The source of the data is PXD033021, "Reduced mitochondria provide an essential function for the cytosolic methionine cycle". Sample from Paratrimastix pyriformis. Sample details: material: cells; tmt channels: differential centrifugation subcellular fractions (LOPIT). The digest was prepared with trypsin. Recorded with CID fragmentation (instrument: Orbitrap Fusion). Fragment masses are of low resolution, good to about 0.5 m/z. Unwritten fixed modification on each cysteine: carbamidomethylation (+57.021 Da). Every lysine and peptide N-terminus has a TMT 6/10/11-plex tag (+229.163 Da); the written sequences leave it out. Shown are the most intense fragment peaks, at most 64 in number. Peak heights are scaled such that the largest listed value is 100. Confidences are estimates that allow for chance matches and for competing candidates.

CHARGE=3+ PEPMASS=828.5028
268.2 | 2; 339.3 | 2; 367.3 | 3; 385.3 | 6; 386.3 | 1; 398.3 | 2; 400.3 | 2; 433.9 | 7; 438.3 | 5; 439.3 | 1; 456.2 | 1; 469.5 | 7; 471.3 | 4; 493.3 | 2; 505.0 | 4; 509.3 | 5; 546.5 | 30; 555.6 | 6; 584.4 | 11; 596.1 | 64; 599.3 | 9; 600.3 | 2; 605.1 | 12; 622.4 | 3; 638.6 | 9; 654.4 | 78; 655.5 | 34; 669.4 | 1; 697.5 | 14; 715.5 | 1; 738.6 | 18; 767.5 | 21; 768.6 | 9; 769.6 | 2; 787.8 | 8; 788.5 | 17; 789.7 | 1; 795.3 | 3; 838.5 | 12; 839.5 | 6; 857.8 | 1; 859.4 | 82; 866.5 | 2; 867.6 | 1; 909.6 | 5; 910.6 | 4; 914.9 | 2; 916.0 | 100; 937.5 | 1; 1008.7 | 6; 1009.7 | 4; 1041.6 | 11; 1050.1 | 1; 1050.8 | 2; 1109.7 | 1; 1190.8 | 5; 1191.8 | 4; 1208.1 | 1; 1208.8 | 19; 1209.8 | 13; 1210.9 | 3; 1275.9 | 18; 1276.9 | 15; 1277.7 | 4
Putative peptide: AQAVPVAAATVPAVVAALPTAPLR (prob. 0.99)
PTMs: only the fixed ones | Theoretical neutral mass: 2482.4838 Da | Share of listed intensity explained: 67% | Backbone bonds with an ion: 8 of 23 | Protein match: Ribosome production factor 1 (PAPYR_6219, A0ABQ8UI52) | Organism: Paratrimastix pyriformis | Precursor neutral mass: 2482.487 Da
Identified fragments:
268.2 | 2 ?; 339.3 | 2 ?; 367.3 | 3 y3-H2O; 385.3 | 6 y3; 386.3 | 1 y3 isotope; 398.3 | 2 ?; 400.3 | 2 ?; 433.9 | 7 ?; 438.3 | 5 y4-H2O; 439.3 | 1 y4-H2O isotope; 456.2 | 1 ?; 469.5 | 7 ?; 471.3 | 4 ?; 493.3 | 2 ?; 505.0 | 4 ?; 509.3 | 5 ?; 546.5 | 30 ?; 555.6 | 6 ?; 584.4 | 11 ?; 596.1 | 64 ?; 599.3 | 9 b4; 600.3 | 2 b4 isotope; 605.1 | 12 b11^2+; 622.4 | 3 ?; 638.6 | 9 y13^2+; 654.4 | 78 y6; 655.5 | 34 y6 isotope; 669.4 | 1 ?; 697.5 | 14 ?; 715.5 | 1 ?; 738.6 | 18 y15^2+ or b14^2+; 767.5 | 21 y7; 768.6 | 9 y7 isotope; 769.6 | 2 ?; 787.8 | 8 ?; 788.5 | 17 ?; 789.7 | 1 ?; 795.3 | 3 b6; 838.5 | 12 y8; 839.5 | 6 y8 isotope; 857.8 | 1 ?; 859.4 | 82 b17^2+; 866.5 | 2 ?; 867.6 | 1 ?; 909.6 | 5 y9; 910.6 | 4 ?; 914.9 | 2 ?; 916.0 | 100 b18^2+; 937.5 | 1 ?; 1008.7 | 6 ?; 1009.7 | 4 ?; 1041.6 | 11 ?; 1050.1 | 1 ?; 1050.8 | 2 ?; 1109.7 | 1 ?; 1190.8 | 5 b11-H2O; 1191.8 | 4 b11-H2O isotope; 1208.1 | 1 ?; 1208.8 | 19 b11; 1209.8 | 13 b11 isotope; 1210.9 | 3 ?; 1275.9 | 18 y13; 1276.9 | 15 y13 isotope; 1277.7 | 4 ?